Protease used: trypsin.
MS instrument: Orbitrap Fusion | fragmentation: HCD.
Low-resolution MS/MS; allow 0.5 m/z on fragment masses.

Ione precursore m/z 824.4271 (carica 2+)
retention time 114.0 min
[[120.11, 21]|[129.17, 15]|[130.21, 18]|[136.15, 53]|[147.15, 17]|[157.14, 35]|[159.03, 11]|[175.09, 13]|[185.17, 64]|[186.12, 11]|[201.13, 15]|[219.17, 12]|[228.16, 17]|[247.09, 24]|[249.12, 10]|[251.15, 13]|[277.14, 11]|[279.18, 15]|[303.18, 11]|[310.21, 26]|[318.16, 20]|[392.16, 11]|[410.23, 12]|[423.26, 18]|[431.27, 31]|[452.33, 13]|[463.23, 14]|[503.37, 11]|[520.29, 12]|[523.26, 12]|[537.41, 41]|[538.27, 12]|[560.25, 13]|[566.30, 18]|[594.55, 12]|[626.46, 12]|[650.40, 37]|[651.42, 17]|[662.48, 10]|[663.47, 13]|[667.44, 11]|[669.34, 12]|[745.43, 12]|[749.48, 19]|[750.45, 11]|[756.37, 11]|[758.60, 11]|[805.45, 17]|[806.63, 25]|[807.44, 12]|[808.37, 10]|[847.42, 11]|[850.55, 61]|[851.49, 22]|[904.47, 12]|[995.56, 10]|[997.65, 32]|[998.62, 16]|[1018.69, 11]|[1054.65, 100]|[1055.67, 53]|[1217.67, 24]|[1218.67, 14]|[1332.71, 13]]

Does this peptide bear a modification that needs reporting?
No modifications to list.

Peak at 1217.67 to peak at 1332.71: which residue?
Observed 115.04, residue mass 115.03, matched to aspartate (D).

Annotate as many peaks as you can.
147.15 -> y1 +K | 310.21 -> y2 +Y | 423.26 -> y3 +L | 537.41 -> y4 +N | 650.40 -> y5 +L | 749.48 -> y6 +V | 850.55 -> y7 +T | 997.65 -> y8 +F | 1054.65 -> y9 +G | 1217.67 -> y10 +Y | 1332.71 -> y11 +D | 185.17 -> b2 +LA | 431.27 -> b4 +MD | 129.17 -> y1-H2O | 520.29 -> y4-NH3 | 157.14 -> a2 | 566.30 -> a5 | 120.11 -> imm. F | 136.15 -> imm. Y | 538.27 -> y4 M+1 | 750.45 -> y6 M+1 | 851.49 -> y7 M+1 | 998.62 -> y8 M+1 | 1055.67 -> y9 M+1 | 1218.67 -> y10 M+1

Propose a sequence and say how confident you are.
LAMDYGFTVLNLYK
How sure: confident, 99%
Runners-up: none